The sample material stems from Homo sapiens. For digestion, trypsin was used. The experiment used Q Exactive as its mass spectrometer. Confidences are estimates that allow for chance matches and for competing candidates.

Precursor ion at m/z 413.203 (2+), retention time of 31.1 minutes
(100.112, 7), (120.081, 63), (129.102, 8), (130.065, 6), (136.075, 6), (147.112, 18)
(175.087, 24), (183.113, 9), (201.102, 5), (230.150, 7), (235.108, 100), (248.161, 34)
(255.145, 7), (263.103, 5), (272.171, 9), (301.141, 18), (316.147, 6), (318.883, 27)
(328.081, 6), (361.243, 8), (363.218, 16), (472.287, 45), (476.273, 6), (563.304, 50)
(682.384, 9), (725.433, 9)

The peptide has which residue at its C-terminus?
K = lysine.

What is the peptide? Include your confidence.
* DFSDITK - 0.99

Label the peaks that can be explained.
120.081 Imm-F, 129.102 y1-H2O, 147.112 y1, 230.150 y2-H2O, 235.108 a2, 248.161 y2, 263.103 b2, 361.243 y3, 476.273 y4, 563.304 y5

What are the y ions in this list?
y1, y2, y3, y4 and y5.